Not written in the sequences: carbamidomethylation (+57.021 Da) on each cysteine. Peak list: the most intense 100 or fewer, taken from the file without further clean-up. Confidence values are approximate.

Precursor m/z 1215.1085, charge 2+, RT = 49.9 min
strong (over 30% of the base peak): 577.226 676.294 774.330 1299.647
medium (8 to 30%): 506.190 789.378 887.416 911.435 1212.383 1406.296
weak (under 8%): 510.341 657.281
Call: [Formyl]-QYADAVIEVLPTTLIPDDNEGK [40%] or anything else [60%]
Interpreted peaks: 506.190 [b4]; 577.226 [b5]; 676.294 [b6]; 774.330 [y7]; 789.378 [b7]; 887.416 [y8]; 1299.647 [y12]

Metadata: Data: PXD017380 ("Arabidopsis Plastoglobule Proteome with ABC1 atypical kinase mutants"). The biological source of the sample is Arabidopsis thaliana. Conditions of this sample: strain: Col-0; time: 2.5 weeks growth; medium: soil, 16 hour photoperiod. Protease used: trypsin. Spectra were acquired on Q Exactive.